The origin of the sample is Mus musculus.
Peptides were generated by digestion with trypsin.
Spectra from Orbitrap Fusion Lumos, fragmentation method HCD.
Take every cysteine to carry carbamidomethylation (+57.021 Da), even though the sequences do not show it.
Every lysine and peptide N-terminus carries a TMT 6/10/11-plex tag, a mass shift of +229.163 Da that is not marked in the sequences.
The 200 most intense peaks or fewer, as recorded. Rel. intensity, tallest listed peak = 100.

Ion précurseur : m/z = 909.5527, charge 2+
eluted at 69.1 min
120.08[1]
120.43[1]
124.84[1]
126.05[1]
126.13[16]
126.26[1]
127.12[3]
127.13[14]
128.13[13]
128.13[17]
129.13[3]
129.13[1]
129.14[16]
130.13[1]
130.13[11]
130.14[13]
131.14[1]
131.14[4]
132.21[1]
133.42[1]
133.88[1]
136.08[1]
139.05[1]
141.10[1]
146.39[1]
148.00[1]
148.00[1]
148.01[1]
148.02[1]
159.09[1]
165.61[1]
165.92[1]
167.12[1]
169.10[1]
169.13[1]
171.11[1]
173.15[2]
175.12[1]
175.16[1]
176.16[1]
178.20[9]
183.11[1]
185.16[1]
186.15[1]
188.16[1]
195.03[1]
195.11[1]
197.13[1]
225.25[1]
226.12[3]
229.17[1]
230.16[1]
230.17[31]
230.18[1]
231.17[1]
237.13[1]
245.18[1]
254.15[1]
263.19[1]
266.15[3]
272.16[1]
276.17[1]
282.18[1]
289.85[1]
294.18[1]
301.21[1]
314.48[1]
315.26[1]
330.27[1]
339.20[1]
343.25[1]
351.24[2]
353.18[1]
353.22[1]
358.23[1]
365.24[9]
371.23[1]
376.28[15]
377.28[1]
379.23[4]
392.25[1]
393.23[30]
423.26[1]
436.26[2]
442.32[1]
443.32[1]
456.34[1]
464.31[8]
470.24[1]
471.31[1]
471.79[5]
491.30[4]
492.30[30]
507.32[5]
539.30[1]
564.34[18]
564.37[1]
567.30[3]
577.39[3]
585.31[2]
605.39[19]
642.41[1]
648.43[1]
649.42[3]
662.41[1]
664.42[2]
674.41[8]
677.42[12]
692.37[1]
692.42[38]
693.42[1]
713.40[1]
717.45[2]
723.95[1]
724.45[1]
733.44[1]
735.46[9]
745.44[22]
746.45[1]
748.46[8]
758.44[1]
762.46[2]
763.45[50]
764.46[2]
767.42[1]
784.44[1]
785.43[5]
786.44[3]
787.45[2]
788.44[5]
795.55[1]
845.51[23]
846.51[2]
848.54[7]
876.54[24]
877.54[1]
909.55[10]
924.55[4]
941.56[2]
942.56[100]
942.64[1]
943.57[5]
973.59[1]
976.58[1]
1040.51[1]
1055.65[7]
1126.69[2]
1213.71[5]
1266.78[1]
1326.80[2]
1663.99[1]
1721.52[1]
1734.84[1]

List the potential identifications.
  YVISAIPPALGMK, probability 0.99

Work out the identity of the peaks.
y7 942.56, b5 763.45, b4 692.42, whole tag 230.17, b2 492.30, b1 393.23, b6 876.54, y6 845.51, b5-H2O 745.44, b3 605.39, y3 564.34, tag reporter 128.13, tag reporter 126.13, tag reporter 129.14, y1 376.28, tag reporter 127.13, tag reporter 128.13, tag reporter 130.14, y4 677.42, tag reporter 130.13, precursor^2 909.55, a5 735.46, a1 365.24, b4-H2O 674.41, a2 464.31, y5 748.46, a6 848.54, y8 1055.65, y7^2 471.79, y2 507.32, y7+i 943.57, y10 1213.71, int AIPP 379.23, tag reporter 131.14, tag reporter 127.12, a3 577.39, tag reporter 129.13, int PPALGM 567.30, int PPA 266.15, int PPALG 436.26, y11 1326.80, y9 1126.69, b5+i 764.46, a4 664.42, y6+i 846.51, y6^2 423.26, int PA 169.10, b4+i 693.42, int PP 195.11, b5-H2O+i 746.45, int ISA 272.16, int PALG 339.20, imm. Y 136.08, b6+i 877.54, b7 973.59, whole tag+i 231.17, y1+i 377.28, int PP-CO 167.12, int VISA 371.23, int PALGM 470.24, int PA-CO 141.10, int LG 171.11, int ISA-H2O 254.15, tag reporter 130.13, int AIP 282.18, tag reporter 131.14, tag reporter 129.13

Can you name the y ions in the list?
y1, y2, y3, y4, y5, y6, y7, y8, y9, y10 and y11.

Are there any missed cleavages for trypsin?
No site was missed.